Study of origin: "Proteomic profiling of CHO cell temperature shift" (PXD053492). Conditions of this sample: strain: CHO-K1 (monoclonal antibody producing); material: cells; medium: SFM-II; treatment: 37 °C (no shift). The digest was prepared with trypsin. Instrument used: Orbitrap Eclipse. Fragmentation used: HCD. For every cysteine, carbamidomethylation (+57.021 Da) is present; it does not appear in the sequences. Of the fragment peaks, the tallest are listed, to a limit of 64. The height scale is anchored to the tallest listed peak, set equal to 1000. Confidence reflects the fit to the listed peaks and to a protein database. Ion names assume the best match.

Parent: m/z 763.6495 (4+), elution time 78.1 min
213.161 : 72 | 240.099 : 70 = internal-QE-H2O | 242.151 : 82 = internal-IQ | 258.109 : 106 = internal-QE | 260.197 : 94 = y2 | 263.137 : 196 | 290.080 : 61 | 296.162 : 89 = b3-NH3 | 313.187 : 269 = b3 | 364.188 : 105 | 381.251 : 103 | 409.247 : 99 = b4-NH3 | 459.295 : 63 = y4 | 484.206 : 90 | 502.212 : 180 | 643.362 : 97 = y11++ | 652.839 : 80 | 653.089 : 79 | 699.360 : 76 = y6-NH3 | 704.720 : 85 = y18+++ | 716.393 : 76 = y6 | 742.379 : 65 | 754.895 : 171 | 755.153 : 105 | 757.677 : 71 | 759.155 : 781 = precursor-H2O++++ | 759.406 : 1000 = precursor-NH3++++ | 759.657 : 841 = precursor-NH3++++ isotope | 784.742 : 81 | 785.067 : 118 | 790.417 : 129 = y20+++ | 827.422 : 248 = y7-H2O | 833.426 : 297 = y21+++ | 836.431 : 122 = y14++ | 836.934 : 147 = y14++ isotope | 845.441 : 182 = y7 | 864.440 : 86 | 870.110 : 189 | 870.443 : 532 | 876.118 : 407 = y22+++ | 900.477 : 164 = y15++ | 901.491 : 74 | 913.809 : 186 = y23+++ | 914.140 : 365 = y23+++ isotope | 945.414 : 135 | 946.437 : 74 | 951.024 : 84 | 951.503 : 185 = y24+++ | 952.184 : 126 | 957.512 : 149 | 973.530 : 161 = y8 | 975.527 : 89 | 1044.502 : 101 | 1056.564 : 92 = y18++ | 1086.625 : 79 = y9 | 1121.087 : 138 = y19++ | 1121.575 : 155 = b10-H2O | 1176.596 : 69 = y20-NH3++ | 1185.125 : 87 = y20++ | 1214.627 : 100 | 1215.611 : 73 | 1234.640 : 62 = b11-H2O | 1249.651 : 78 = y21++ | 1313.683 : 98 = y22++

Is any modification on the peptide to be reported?
No, none to report.

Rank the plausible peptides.
QALIQEQEAQIKEQEAQIKEQEAQIK
Certainty: 99%
Other possibilities: nothing close

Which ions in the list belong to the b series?
b3.

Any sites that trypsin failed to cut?
The missed-cleavage count is 2, with no cut after K12 and K19.